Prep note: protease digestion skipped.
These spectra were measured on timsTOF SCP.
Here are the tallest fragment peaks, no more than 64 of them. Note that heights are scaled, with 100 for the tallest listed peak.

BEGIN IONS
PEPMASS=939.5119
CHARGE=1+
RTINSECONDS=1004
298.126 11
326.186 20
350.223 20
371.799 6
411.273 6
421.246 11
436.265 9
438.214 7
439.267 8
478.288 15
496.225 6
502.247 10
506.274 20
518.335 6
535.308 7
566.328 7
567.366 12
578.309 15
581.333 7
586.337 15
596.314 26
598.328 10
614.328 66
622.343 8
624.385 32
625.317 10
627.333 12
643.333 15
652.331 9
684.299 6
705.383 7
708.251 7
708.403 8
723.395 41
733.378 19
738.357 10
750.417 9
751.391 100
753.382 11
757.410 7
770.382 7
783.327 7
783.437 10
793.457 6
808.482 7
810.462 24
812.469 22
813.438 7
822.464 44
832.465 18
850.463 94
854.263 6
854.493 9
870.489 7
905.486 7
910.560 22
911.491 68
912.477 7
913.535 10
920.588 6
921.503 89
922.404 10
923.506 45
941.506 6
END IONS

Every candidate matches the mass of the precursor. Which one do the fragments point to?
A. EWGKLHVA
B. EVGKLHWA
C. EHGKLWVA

Best fit: A
Compare the matched b and y ions: 8 for A, 2 for B and 3 for C.

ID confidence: 0.99
Fragment ions: 326.186 is y(3)+; 350.223 is internal LHV; 436.265 is internal GKLH; 439.267 is y(4)+; 567.366 is y(5)+; 586.337 is a(5)+; 596.314 is b(5)-H2O+; 614.328 is b(5)+; 624.385 is y(6)+; 723.395 is a(6)+; 733.378 is b(6)-H2O+; 751.391 is b(6)+; 810.462 is y(7)+; 822.464 is a(7)+; 832.465 is b(7)-H2O+; 850.463 is b(7)+; 921.503 is precursor-H2O+